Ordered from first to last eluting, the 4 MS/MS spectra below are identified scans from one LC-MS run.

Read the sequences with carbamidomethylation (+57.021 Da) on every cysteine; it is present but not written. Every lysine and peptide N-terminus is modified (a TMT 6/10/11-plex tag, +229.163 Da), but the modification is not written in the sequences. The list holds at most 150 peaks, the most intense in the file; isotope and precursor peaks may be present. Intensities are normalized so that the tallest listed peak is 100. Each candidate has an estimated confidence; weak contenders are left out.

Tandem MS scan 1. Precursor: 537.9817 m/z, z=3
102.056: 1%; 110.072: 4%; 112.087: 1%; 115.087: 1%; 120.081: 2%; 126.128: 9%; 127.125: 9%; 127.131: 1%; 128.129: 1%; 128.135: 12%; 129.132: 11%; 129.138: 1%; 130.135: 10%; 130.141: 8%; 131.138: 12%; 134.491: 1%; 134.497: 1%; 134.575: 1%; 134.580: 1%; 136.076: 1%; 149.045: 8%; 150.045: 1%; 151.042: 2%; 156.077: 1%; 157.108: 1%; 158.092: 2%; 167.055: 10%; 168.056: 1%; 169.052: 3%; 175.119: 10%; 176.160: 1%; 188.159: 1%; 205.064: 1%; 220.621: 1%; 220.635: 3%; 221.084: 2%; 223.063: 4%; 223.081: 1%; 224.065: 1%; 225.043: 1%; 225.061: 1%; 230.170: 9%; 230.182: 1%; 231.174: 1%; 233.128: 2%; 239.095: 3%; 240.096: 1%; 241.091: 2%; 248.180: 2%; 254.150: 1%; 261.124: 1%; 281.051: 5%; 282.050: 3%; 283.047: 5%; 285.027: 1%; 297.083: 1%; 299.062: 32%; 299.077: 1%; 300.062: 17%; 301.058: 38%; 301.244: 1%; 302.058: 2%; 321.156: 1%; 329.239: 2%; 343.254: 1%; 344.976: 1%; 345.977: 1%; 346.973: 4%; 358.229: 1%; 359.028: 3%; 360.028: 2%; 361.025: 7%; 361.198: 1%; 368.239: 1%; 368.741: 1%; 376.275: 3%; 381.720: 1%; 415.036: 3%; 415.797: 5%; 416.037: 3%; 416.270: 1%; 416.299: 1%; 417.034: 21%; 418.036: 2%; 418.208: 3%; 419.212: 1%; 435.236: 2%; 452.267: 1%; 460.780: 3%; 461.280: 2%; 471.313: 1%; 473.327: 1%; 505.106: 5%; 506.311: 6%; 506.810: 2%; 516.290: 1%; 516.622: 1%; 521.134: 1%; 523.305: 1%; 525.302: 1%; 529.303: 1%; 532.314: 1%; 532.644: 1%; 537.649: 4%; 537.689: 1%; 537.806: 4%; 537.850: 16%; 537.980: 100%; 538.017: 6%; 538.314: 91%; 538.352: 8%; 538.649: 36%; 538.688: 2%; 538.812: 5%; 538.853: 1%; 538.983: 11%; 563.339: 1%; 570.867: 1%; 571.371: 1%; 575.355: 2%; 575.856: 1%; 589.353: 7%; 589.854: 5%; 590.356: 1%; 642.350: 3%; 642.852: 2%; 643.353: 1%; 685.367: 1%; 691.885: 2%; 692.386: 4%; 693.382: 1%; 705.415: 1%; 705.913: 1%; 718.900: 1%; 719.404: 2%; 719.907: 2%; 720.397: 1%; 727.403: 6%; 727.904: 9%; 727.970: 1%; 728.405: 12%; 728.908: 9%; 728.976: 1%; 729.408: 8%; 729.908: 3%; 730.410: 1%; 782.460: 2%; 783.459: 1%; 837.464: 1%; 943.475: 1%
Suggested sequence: VSFEQKPYR
Probability: 99%
Close rivals: none found
Modified residues: only the fixed ones
Calculated mass: 1610.9186 Da
Protein's organism: Oceanidesulfovibrio marinus
Fragment assignments: precursor^3+ 537.980, precursor^3+ M+1 538.314, precursor^3+ M+2 538.649, reporter ion 128.135, reporter ion 131.138, reporter ion 129.132, y(1) 175.119, reporter ion 130.135, whole tag 230.170, reporter ion 127.125, reporter ion 126.128, reporter ion 130.141, b(6)^2+ 589.353, b(6)^2+ M+1 589.854, b(4) 692.386, y(3)-NH3 418.208, y(5)^2+ 460.780, y(8)^2+ 642.350, b(1) 329.239, b(8)^2+ 719.404, y(8)^2+ M+1 642.852, Imm-F 120.081, y(1)-NH3 158.092, y(5)^2+ M+1 461.280, y(3) 435.236, b(8)^2+ M+1 719.907, Imm-R-NH3 112.087, a(1) 301.244, b(2) 416.270, reporter ion 129.138, y(6)-H2O^2+ 516.290, Imm-Y 136.076, b(6)^2+ M+2 590.356, reporter ion 127.131, y(5)-NH3^2+ 452.267, b(3) 563.339, Imm-E 102.056, y(2)-NH3 321.156, reporter ion 128.129, y(3)-NH3 M+1 419.212, y(8)^2+ M+2 643.353, whole tag M+1 231.174, y(6)^2+ 525.302, y(1)-H2O 157.108

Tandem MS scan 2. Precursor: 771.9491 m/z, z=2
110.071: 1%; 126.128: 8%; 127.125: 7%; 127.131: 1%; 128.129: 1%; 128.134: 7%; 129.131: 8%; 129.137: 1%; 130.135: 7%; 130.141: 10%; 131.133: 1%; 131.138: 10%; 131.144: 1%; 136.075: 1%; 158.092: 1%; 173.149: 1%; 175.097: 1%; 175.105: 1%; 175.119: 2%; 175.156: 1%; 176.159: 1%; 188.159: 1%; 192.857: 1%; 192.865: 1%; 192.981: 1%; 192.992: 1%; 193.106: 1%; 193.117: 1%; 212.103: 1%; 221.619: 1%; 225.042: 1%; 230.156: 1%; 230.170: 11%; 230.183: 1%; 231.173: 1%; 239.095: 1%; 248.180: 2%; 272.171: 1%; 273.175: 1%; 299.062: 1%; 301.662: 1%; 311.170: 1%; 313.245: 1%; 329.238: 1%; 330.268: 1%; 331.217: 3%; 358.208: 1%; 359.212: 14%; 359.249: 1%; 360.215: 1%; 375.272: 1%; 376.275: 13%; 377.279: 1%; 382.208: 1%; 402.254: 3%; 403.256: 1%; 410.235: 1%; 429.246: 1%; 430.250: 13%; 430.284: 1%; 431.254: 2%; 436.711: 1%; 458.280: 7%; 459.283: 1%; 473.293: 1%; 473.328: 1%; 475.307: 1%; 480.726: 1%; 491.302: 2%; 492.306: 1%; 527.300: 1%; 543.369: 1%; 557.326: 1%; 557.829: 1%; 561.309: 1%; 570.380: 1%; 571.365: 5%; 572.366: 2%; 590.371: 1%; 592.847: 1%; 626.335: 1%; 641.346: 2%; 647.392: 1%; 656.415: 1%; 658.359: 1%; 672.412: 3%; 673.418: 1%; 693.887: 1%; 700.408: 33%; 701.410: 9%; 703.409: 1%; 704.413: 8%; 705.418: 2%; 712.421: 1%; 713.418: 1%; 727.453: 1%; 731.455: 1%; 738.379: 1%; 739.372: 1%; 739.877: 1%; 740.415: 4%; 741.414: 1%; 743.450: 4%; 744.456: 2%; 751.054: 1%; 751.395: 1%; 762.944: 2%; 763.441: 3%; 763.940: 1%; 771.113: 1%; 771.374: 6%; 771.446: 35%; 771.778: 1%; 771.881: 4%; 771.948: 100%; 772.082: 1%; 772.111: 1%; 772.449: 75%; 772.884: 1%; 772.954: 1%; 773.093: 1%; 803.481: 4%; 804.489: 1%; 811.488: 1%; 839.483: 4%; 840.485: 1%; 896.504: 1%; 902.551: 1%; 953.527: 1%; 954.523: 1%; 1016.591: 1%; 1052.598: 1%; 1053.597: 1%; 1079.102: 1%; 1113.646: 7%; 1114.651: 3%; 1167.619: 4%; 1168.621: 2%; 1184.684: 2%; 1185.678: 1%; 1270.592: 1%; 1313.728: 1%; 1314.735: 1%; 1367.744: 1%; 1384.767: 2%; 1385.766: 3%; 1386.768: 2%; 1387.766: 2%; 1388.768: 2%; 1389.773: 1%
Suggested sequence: EAPNVVGGVDK
Probability: 99%
Close rivals: none found
Modified residues: only the fixed ones
Calculated mass: 1541.8819 Da
Protein's organism: Oceanidesulfovibrio marinus
Fragment assignments: precursor^2+ 771.948, precursor^2+ M+1 772.449, b(1) 359.212, y(1) 376.275, b(2) 430.250, whole tag 230.170, reporter ion 130.141, reporter ion 131.138, y(5) 704.413, reporter ion 126.128, reporter ion 129.131, reporter ion 128.134, y(9) 1113.646, reporter ion 130.135, reporter ion 127.125, b(5) 740.415, y(6) 803.481, b(6) 839.483, b(10) 1167.619, a(2) 402.254, y(9) M+1 1114.651, precursor-NH3^2+ 763.441, a(1) 331.217, y(10) 1184.684, y(2) 491.302, b(10) M+1 1168.621, y(5) M+1 705.418, precursor-H2O^2+ 762.944, b(4) 641.346, b(2) M+1 431.254, a(5) 712.421, precursor-NH3^2+ M+1 763.940, b(1) M+1 360.215, y(1) M+1 377.279, y(4) 647.392, b(5) M+1 741.414, y(6) M+1 804.489, y(10) M+1 1185.678, int PNV 311.170, b(6) M+1 840.485, precursor^2+ M+2 772.954, reporter ion 129.137, b(7) 896.504, b(9) 1052.598, whole tag M+1 231.173, y(7) 902.551, y(10)^2+ 592.847, reporter ion 127.131, a(6) 811.488, int PN 212.103, b(8) 953.527, y(9)^2+ 557.326, y(8) 1016.591, y(3) 590.371, reporter ion 128.129, reporter ion 131.133, a(2) M+1 403.256, b(9) M+1 1053.597, y(1)-NH3 359.249, b(8) M+1 954.523, b(3) 527.300, y(9)^2+ M+1 557.829, reporter ion 131.144, a(5) M+1 713.418, y(2)-H2O 473.293, y(2) M+1 492.306, int APNV 382.208

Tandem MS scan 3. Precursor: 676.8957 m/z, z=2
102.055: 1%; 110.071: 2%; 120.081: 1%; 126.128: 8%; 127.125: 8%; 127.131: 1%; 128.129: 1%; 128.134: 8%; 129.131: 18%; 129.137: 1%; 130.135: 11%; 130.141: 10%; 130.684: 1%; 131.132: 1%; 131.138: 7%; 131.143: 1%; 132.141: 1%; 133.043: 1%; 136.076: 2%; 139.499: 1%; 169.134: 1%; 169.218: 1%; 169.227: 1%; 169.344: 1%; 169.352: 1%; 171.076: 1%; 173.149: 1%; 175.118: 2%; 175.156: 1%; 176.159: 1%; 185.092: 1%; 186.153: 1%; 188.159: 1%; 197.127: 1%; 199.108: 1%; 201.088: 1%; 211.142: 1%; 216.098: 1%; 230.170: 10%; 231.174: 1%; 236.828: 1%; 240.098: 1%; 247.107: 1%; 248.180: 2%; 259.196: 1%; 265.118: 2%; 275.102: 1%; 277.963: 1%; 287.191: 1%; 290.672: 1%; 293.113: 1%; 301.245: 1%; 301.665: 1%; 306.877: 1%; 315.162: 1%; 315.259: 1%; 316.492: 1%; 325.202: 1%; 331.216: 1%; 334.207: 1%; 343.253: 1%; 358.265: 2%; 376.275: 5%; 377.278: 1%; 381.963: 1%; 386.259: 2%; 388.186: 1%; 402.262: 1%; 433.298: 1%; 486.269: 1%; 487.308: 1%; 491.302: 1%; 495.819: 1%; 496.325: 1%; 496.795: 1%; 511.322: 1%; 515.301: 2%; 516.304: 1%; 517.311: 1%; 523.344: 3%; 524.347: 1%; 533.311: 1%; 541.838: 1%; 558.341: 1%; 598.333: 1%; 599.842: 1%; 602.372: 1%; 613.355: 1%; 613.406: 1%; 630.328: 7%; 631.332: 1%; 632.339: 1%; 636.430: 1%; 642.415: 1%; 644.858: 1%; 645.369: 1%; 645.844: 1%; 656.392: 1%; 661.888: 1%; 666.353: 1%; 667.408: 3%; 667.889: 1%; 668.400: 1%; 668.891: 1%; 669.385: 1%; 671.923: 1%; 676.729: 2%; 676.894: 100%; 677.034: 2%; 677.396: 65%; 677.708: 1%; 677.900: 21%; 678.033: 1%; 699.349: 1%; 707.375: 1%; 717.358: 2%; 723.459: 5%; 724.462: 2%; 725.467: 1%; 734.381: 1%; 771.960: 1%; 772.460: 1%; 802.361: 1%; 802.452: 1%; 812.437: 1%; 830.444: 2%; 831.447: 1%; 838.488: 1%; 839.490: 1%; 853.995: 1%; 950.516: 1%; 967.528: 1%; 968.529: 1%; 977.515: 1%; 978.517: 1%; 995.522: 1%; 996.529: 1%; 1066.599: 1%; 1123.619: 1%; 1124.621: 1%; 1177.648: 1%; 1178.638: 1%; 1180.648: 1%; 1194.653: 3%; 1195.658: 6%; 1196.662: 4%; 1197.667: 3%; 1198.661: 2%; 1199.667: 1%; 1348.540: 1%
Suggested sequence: GVEDSIFK
Probability: 99%
Close rivals: none found
Modified residues: only the fixed ones
Calculated mass: 1351.7753 Da
Fragment assignments: precursor^2+ 676.894, precursor^2+ M+1 677.396, precursor^2+ M+2 677.900, reporter ion 129.131, reporter ion 130.135, reporter ion 130.141, whole tag 230.170, reporter ion 128.134, reporter ion 126.128, reporter ion 127.125, reporter ion 131.138, b(4) 630.328, y(1) 376.275, y(4) 723.459, y(2) 523.344, b(2) 386.259, b(5) 717.358, b(3) 515.301, b(6) 830.444, y(4) M+1 724.462, a(2) 358.265, precursor-H2O^2+ 667.889, y(5) 838.488, b(4) M+1 631.332, Imm-F 120.081, b(1) 287.191, b(7) 977.515, y(6) 967.528, a(6) 802.452, reporter ion 129.137, y(1) M+1 377.278, y(5) M+1 839.490, reporter ion 127.131, y(3) 636.430, b(7) M+1 978.517, reporter ion 128.129, y(6) M+1 968.529, y(2) M+1 524.347, a(1) 259.196, Imm-E 102.055, a(3) 487.308, whole tag M+1 231.174, reporter ion M+1 132.141, b(6) M+1 831.447, y(7) 1066.599, b(3) M+1 516.304, y(4) M+2 725.467, b(4) M+2 632.339, b(6)-H2O 812.437, b(5)-H2O 699.349, reporter ion 131.132, reporter ion 131.143

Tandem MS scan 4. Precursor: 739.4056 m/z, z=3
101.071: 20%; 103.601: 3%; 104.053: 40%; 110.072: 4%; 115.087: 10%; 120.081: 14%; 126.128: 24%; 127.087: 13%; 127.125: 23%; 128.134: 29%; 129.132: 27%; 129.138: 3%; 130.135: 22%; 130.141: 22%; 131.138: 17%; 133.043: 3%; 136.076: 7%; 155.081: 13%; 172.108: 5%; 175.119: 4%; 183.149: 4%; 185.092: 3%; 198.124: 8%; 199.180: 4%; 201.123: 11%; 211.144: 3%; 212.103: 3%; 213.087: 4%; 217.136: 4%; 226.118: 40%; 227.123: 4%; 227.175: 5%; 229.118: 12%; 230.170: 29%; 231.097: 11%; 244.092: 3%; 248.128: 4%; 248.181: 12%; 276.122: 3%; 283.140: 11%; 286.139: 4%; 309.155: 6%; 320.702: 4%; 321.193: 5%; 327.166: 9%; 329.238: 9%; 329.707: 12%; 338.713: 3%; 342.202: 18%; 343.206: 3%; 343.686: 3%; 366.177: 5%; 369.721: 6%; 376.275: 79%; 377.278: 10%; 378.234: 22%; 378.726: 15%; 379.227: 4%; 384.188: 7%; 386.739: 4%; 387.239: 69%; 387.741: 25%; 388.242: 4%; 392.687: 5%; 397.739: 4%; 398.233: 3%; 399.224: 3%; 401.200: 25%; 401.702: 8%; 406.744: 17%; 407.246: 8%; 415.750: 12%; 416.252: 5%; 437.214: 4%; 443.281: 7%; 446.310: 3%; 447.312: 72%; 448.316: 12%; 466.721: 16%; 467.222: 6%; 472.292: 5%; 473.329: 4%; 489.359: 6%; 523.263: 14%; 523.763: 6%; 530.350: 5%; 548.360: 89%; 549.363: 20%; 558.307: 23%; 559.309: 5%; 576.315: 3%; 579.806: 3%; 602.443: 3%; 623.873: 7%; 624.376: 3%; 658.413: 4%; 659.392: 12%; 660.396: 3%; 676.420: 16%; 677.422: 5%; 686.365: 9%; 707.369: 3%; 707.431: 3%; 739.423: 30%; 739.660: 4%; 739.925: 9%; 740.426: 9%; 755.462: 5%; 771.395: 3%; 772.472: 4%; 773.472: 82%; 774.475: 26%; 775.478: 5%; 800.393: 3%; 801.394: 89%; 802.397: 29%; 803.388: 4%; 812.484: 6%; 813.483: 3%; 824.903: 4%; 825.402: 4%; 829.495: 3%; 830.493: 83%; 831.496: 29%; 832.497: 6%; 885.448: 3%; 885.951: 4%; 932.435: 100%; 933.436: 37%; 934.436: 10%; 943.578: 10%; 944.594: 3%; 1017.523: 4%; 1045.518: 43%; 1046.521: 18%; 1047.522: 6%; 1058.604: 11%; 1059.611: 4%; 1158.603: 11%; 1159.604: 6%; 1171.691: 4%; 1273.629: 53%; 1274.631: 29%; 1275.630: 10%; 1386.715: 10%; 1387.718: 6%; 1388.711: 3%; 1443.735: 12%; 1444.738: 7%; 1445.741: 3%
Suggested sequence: VNDQDMILDIGPQTAK
Probability: 99%
Close rivals: none found
Modified residues: only the fixed ones
Calculated mass: 2215.1924 Da
Protein's organism: Oceanidesulfovibrio marinus
Fragment assignments: b(6) 932.435, y(3) 548.360, b(5) 801.394, y(6) 830.493, y(5) 773.472, y(1) 376.275, y(2) 447.312, y(5)^2+ 387.239, b(9) 1273.629, b(7) 1045.518, int PQ 226.118, Imm-M 104.053, b(6) M+1 933.436, b(9) M+1 1274.631, whole tag 230.170, b(5) M+1 802.397, y(6) M+1 831.496, reporter ion 128.134, reporter ion 129.132, y(5) M+1 774.475, y(5)^2+ M+1 387.741, reporter ion 126.128, reporter ion 127.125, b(3) 558.307, y(5)-H2O^2+ 378.234, reporter ion 130.141, reporter ion 130.135, y(3) M+1 549.363, Imm-Q 101.071, b(7) M+1 1046.521, int ILD 342.202, reporter ion 131.138, y(6)-H2O^2+ 406.744, y(4) 676.420, y(5)-NH3^2+ 378.726, int GP-CO 127.087, int GP 155.081, y(4)-NH3 659.392, y(2) M+1 448.316, y(6)^2+ 415.750, b(11) 1443.735, y(4)-H2O^2+ 329.707, int LD 229.118, b(8) 1158.603, y(8) 1058.604, int LD-CO 201.123, int GPQ 283.140, b(9) M+2 1275.630, b(10) 1386.715, y(1) M+1 377.278, b(6) M+2 934.436, y(7) 943.578, b(4) 686.365, b(1) 329.238, int PQT 327.166, y(6)-H2O^2+ M+1 407.246, int PQ-CO 198.124, b(2) 443.281, b(11) M+1 1444.738, int GPQT 384.188, b(10) M+1 1387.718, y(6)-H2O 812.484, y(6) M+2 832.497, int PQT-H2O 309.155, b(8) M+1 1159.604, b(7) M+2 1047.522, y(3)-H2O 530.350, int IL 227.175, y(4) M+1 677.422, b(3) M+1 559.309, y(6)^2+ M+1 416.252, y(5) M+2 775.478, y(5)-H2O 755.462, y(7)^2+ 472.292, y(9) 1171.691, y(4)-H2O 658.413, y(8) M+1 1059.611, y(5)-NH3^2+ M+1 379.227, int DIG 286.139, y(5)^2+ M+2 388.242, a(7) 1017.523, int IL-CO 199.180, int PQ M+1 227.123, int LDIG 399.224, y(4)-NH3 M+1 660.396, y(4)^2+ 338.713, b(10) M+2 1388.711, y(6)-H2O M+1 813.483, b(11) M+2 1445.741, reporter ion 129.138, int DQ 244.092, int ILD M+1 343.206

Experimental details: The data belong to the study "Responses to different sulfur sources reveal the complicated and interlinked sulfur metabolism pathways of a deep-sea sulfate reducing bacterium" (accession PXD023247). The sample was sourced from Oceanidesulfovibrio marinus. Sample details: run type: fraction series; strain: CS1; material: cells. The proteins underwent trypsin digestion. Fragmentation by HCD; spectra measured on Q Exactive Plus.